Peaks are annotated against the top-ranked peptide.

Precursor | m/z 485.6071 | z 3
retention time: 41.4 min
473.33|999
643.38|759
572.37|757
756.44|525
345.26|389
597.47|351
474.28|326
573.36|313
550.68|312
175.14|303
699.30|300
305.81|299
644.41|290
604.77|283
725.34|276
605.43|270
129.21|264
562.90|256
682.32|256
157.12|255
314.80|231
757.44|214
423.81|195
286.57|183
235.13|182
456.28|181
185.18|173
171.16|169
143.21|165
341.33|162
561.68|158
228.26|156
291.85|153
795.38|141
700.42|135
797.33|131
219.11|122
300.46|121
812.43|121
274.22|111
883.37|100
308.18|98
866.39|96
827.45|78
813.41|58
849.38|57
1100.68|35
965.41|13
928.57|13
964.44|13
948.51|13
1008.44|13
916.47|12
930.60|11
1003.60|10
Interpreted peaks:
y4	473.33
y6	643.38
y5	572.37
y7	756.44
y3	345.26
y4 isotope	474.28
y5 isotope	573.36
y1	175.14
b7	699.30
y6 isotope	644.41
b7-NH3	682.32
y1-H2O	157.12
b6 2+	314.80
y7 isotope	757.44
b2	171.16
a2 or b3 2+	143.21
b7-H2O 2+	341.33
b8-NH3	795.38
b7 isotope	700.42
b8	812.43
y2	274.22
b9	883.37
y8	827.45
b8 isotope	813.41
y9	928.57
Candidate: LGNQNTALAVQAVR - high
Modified residues: none
Elemental formula: C61H107N21O20
Monoisotopic mass: 1453.8001 Da
Share of listed intensity explained: 62%
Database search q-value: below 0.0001
Source protein: Arf-GAP with GTPase, ANK repeat and PH domain-containing protein 3 (Agap3, Q8VHH5)
Position in protein: 655-668
Organism: Mus musculus
Order not fixed by the main ion series: L1-G2, N3-N5

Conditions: The origin of the sample is Mus musculus. The study maps proteins that bind the glutamate receptor delta-1 (GluD1) at developing synapses, to explain how it organises inhibitory synapses. GluD1 was immunoprecipitated from synaptic membrane fractions of postnatal day 15 mouse brains in three independent replicates, each compared with a control pull-down using total rabbit IgG. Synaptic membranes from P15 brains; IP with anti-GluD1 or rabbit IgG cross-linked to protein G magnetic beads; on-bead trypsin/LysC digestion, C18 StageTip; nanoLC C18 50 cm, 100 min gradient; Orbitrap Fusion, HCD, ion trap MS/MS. Sample conditions: strain: Swiss; material: brain synaptic membrane fraction; time: postnatal day 15; extract: immunoprecipitation, on-bead tryptic digest. Protease used: trypsin. The peptide ions were fragmented by HCD; the mass spectrometer was Orbitrap Fusion Lumos. Low-resolution MS/MS; allow 0.5 m/z on fragment masses.